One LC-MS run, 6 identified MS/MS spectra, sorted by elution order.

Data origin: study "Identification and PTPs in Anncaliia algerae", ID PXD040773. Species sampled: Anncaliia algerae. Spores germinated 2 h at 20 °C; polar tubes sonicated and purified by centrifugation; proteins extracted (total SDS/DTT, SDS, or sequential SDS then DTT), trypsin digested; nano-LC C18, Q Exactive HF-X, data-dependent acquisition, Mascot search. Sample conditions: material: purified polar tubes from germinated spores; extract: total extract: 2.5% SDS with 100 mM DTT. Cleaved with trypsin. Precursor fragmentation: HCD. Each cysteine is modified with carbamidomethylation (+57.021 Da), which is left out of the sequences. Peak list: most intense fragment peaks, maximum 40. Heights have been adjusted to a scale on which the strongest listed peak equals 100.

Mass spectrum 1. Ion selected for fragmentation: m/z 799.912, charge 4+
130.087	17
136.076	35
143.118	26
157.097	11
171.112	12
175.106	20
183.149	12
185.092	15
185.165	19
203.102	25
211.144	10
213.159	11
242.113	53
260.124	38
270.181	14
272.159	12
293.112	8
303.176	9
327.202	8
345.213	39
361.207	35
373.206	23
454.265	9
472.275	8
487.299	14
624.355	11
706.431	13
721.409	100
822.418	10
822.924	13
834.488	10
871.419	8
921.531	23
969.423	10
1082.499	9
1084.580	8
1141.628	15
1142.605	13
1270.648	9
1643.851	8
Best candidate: TTGIVLDSGDGVTHTVPIYEGYSLPHAIQR, very strong
Modifications: none
Formula: C142H222N38O46
Bond coverage: 14 of 29
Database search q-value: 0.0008
Protein match: Actin-2 (H312_02253, A0A059F032)
Fragment assignments: [(721.409, "y6"), (242.113, "b3-H2O"), (345.213, "a4"), (260.124, "b3"), (136.076, "immonium Y"), (361.207, "y6++"), (143.118, "internal-GI-CO"), (203.102, "b2"), (373.206, "b4"), (921.531, "y8"), (175.106, "a2"), (185.165, "internal-IV-CO"), (185.092, "b2-H2O"), (487.299, "y4"), (270.181, "internal-GIV"), (822.924, "y14++ isotope"), (272.159, "internal-TGI"), (183.149, "internal-PI-CO"), (171.112, "internal-GI"), (624.355, "y5"), (157.097, "internal-GV"), (213.159, "internal-IV"), (834.488, "y7"), (211.144, "internal-PI"), (822.418, "y14++"), (454.265, "b5-H2O"), (303.176, "y2"), (1270.648, "y11"), (472.275, "b5"), (1643.851, "y14"), (1084.580, "y9"), (293.112, "internal-YE"), (871.419, "y24+++")]

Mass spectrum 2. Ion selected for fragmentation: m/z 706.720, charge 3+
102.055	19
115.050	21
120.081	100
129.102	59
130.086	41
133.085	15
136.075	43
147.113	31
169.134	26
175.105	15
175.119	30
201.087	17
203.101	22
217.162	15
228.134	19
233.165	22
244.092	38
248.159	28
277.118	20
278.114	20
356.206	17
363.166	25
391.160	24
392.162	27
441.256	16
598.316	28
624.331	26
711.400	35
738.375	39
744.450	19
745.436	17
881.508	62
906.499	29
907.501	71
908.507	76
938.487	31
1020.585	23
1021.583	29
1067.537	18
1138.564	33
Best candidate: KDGSPILLGVAESLNYNVTK, very strong
Modifications: none
Formula: C94H156N24O31
Bond coverage: 10 of 19
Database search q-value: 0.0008
Protein match: Polar tube protein 2 (H312_03393, A0A059EWU7)
Fragment assignments: [(881.508, "b9"), (129.102, "y1-H2O"), (136.075, "immonium Y"), (130.086, "y1-NH3"), (738.375, "y6"), (711.400, "b7"), (1138.564, "y10"), (147.113, "y1"), (938.487, "y8"), (248.159, "y2"), (598.316, "b6"), (624.331, "y5"), (102.055, "immonium E"), (228.134, "internal-GVA"), (1067.537, "y9"), (356.206, "b7++"), (441.256, "b9++")]

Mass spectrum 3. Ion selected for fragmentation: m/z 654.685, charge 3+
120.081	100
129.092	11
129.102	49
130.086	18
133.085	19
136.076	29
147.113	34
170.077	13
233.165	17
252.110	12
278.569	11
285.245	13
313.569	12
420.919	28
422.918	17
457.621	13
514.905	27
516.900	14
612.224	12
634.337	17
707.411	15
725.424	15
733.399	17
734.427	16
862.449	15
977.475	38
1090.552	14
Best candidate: EKAPSIVFIDEVDSIATK, strong
Modifications: none
Formula: C88H144N20O30
Bond coverage: 7 of 17
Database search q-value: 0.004
Protein match: 26S proteasome regulatory subunit 6B homolog (H312_00368, A0A059F544)
Fragment assignments: [(120.081, "immonium F"), (129.102, "y1-H2O"), (977.475, "y9"), (147.113, "y1"), (130.086, "y1-NH3"), (634.337, "y6"), (733.399, "y7"), (707.411, "b7-H2O"), (725.424, "b7"), (862.449, "y8"), (1090.552, "y10")]

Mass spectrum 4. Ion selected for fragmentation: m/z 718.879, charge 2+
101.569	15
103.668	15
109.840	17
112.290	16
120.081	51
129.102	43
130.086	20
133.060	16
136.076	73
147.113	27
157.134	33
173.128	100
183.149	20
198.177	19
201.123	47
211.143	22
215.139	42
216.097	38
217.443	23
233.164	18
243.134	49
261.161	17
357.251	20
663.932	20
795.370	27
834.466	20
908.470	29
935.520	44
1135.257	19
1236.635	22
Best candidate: TVSQLLTLMDGMK, strong
Modifications: none
Formula: C61H109N15O20S2
Bond coverage: 4 of 12
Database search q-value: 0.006
Protein match: Transitional endoplasmic reticulum ATPase (H312_01968, A0A059F104)
Fragment assignments: [(173.128, "a2"), (201.123, "b2"), (129.102, "y1-H2O"), (908.470, "y8"), (147.113, "y1"), (795.370, "y7"), (1236.635, "y11"), (130.086, "y1-NH3")]

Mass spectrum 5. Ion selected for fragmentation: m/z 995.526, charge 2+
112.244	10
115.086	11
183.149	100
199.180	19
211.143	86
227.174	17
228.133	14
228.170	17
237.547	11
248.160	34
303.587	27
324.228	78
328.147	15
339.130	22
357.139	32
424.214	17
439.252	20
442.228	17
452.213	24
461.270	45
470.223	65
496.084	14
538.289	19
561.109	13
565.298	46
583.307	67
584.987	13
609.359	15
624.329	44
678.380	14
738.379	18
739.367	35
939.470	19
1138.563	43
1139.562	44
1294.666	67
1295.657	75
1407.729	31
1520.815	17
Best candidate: DGSPILLGVAESLNYNVTK, very strong
Modifications: none
Formula: C88H144N22O30
Bond coverage: 9 of 18
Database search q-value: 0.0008
Protein match: Polar tube protein 2 (H312_03393, A0A059EWU7)
Fragment assignments: [(183.149, "internal-PI-CO"), (211.143, "internal-PI"), (324.228, "internal-PIL"), (583.307, "b6"), (1294.666, "y12"), (470.223, "b5"), (565.298, "b6-H2O"), (461.270, "y4"), (1139.562, "y10 isotope"), (624.329, "y5"), (1138.563, "y10"), (248.160, "y2"), (357.139, "b4"), (1407.729, "y13"), (452.213, "b5-H2O"), (339.130, "b4-H2O"), (199.180, "internal-IL-CO"), (738.379, "y6"), (227.174, "internal-IL"), (442.228, "a5"), (1520.815, "y14"), (228.133, "internal-LN"), (678.380, "b7-H2O")]

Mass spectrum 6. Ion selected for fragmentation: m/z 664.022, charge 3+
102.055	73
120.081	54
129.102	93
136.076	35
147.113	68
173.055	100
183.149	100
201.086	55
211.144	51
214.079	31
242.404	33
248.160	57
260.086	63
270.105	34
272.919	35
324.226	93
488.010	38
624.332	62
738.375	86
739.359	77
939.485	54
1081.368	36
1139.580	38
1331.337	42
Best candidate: DGSPILLGVAESLNYNVTK, strong
Modifications: none
Formula: C88H144N22O30
Bond coverage: 7 of 18
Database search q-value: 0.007
Protein match: Polar tube protein 2 (H312_03393, A0A059EWU7)
Fragment assignments: [(173.055, "b2"), (129.102, "y1-H2O"), (324.226, "internal-PIL"), (738.375, "y6"), (102.055, "immonium E"), (147.113, "y1"), (260.086, "b3"), (624.332, "y5"), (248.160, "y2"), (1139.580, "b12"), (136.076, "immonium Y")]